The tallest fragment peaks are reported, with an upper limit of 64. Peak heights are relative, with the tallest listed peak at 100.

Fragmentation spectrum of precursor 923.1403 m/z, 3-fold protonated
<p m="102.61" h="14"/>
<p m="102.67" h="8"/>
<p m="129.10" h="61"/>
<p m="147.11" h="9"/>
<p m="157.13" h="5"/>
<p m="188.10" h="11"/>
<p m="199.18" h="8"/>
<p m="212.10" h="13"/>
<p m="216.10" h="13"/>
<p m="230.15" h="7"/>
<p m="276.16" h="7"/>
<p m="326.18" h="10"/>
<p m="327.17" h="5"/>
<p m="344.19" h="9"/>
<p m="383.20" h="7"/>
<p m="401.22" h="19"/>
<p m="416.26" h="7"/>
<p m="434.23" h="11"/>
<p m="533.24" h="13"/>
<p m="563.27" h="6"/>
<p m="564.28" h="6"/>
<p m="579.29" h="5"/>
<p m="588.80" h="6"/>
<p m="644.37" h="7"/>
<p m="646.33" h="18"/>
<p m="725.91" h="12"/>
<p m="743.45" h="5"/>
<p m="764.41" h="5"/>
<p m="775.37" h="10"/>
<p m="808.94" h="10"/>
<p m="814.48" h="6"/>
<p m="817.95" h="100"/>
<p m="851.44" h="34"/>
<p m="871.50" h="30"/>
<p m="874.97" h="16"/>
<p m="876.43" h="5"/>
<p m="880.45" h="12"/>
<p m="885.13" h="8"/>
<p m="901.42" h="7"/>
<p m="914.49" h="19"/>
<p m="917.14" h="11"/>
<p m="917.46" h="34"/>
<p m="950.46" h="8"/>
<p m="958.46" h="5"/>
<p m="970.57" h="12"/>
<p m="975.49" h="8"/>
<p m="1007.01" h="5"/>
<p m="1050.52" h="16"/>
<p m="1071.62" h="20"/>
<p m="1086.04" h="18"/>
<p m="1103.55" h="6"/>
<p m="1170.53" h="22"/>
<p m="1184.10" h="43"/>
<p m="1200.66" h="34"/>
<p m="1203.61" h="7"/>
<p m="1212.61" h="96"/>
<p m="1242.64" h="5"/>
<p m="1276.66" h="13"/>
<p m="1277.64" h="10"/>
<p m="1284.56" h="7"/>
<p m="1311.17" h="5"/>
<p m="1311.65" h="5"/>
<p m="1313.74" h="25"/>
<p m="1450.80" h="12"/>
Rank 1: NTKGPVASIFYQGLDRAGESIESAEK
Probability: 90%
Formula: C120H191N33O42 | Theoretical neutral mass: 2766.3824 Da | Explained intensity: 47% | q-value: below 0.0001 | Protein match: MotA/TolQ/ExbB proton channel (Celly_1826, F0RC15) | Location: 108-133 | Protein's organism: Cellulophaga lytica | Residues whose order the peaks leave open: P5-V6, F10-D15, R16-I21, S23-A24
Fragment ions: y1 (147.11), y2 (276.16), y4 (434.23), y5 (563.27), y11++ (588.80), y17++ (950.46), y18++ (1007.01), y19++ (1050.52), y20++ (1086.04), y22++ (1184.10), y23++ (1212.61), y24++ (1276.66), y24+++ (851.44), y25+++ (885.13), b2 (216.10), b3 (344.19), b4 (401.22), y1-H2O (129.10), y23-H2O++ (1203.61), b3-H2O (326.18), b3-NH3 (327.17), b4-H2O (383.20), a2 (188.10), prec-H2O+++ (917.14), prec-NH3+++ (917.46)

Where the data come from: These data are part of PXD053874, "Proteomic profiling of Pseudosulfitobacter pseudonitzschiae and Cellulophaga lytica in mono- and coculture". Species in the dataset: Cellulophaga lytica and Pseudosulfitobacter pseudonitzschiae. Recorded for this sample: material: cells from agar colonies; medium: RMAR agar (1.2% agar). Proteolysis: trypsin. How were the spectra acquired? On Orbitrap Exploris 480, using HCD.